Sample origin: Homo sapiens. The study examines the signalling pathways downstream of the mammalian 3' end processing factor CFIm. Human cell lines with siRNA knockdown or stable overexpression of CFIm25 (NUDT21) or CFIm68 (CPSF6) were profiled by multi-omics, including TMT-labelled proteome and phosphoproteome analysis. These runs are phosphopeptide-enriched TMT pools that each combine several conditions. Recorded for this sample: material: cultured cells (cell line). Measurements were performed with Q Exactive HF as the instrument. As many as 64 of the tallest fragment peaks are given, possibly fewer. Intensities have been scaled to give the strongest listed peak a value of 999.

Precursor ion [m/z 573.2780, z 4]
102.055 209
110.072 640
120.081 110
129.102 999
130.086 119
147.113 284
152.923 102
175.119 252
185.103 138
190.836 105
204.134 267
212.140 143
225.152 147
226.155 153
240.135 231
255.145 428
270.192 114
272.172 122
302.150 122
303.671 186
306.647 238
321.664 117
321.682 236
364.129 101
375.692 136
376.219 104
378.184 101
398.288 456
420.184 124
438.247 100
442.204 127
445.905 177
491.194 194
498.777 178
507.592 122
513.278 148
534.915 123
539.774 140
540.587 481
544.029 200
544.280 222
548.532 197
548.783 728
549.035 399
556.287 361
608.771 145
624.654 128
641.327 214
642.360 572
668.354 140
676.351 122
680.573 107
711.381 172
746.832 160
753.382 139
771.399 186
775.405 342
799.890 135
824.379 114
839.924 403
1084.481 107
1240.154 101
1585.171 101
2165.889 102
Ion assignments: none made
Interpretation: no reliable match